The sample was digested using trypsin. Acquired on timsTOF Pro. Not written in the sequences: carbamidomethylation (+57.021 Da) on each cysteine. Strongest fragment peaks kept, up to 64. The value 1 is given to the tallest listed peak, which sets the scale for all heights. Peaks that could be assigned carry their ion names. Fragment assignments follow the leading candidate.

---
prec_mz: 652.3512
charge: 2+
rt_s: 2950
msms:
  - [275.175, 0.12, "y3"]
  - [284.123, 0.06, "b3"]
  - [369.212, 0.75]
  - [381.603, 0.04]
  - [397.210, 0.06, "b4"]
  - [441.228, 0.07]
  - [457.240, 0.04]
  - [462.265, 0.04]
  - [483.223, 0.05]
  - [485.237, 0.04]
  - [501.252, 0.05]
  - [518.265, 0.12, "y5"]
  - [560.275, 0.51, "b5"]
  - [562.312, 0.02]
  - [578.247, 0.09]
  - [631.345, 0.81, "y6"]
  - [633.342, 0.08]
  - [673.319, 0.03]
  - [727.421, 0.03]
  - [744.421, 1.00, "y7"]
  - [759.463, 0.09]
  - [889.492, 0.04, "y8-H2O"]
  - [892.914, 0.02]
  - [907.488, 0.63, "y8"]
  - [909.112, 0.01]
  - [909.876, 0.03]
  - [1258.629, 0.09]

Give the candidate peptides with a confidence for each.
[Gln->pyro-Glu]-QTALYLLENGAK 99%

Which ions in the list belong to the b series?
b3, b4 and b5.

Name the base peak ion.
What appears at m/z 744.421 is y7, namely the last 7 residues (LLENGAK), charge 1+.

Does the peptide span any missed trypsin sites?
Zero.